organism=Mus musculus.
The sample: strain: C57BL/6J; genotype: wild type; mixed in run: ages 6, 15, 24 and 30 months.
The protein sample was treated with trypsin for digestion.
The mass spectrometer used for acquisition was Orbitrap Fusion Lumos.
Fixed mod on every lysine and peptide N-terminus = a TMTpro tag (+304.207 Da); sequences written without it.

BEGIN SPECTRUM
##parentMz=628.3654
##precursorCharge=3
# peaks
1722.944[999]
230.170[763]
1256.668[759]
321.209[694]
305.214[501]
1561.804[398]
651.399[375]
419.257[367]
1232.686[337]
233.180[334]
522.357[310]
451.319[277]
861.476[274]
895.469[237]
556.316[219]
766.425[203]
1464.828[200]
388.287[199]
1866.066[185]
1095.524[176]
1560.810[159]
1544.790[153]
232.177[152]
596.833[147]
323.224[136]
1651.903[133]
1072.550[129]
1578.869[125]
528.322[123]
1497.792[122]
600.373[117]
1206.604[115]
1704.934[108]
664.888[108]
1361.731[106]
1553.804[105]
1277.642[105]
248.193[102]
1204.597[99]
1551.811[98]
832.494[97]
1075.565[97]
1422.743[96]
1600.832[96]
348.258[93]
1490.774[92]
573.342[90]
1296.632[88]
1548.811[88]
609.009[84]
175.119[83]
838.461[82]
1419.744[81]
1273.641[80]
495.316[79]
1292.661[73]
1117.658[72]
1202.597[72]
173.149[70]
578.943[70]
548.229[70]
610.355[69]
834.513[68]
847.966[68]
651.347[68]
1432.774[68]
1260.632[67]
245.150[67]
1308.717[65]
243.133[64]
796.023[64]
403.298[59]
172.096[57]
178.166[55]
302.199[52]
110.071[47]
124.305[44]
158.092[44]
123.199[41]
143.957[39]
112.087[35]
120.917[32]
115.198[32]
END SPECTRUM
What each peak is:
y1: 451.319
y2: 522.357
y3: 651.399
y4: 766.425
y5: 895.469
y7: 1464.828
b1: 419.257
b2: 556.316
b4: 1117.658
b5: 1232.686
b6: 1361.731
b7: 1432.774
a2: 528.322
imm. H: 110.071
intact tag: 305.214
Assignment: NHKEDEAK
Reliability: near certain, 99%
PTMs: only the fixed ones; Calculated monoisotopic mass: 1882.0730 Da; Share of listed intensity explained: 26%; Cleavages seen: 7 of 7; Taxon: Mus musculus; Measured neutral mass: 1882.074 Da; Residues the ladder does not order: none